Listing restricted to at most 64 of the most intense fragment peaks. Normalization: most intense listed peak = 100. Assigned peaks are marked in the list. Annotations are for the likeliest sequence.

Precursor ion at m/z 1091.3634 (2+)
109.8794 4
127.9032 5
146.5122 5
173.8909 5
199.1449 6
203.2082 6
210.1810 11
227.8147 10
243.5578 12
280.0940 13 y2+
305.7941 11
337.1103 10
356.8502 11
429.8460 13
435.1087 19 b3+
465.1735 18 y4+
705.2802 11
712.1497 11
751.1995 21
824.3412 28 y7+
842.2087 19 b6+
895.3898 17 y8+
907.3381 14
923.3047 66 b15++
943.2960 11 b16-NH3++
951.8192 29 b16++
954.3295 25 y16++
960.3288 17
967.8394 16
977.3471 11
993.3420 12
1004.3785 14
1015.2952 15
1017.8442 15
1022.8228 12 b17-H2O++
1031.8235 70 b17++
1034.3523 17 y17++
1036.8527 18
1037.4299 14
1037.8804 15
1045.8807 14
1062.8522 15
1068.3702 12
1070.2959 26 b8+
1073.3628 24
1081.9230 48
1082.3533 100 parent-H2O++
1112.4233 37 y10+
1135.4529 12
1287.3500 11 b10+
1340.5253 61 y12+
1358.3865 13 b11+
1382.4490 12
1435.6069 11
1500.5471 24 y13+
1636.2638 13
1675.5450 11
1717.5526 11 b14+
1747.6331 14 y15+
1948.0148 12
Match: NC[Carbamidomethyl]C[Carbamidomethyl]SC[Carbamidomethyl]C[Carbamidomethyl]PMGC[Carbamidomethyl]AKC[Carbamidomethyl]AQGC[Carbamidomethyl]T
Match confidence: 0.99
Other possibilities: none found
Mods: carbamidomethylation on C2, carbamidomethylation on C3, carbamidomethylation on C5, carbamidomethylation on C6, carbamidomethylation on C10, carbamidomethylation on C13 and carbamidomethylation on C17
Precursor mass error: +0.3 ppm
Matched intensity: 56%
Bonds covered: 12 of 17
Measured neutral mass: 2180.712 Da
Order not fixed by the main ion series: S4-C5, P7-M8, G9-C10, K12-A14

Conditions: Fragmented using HCD. Source: synthetic peptides.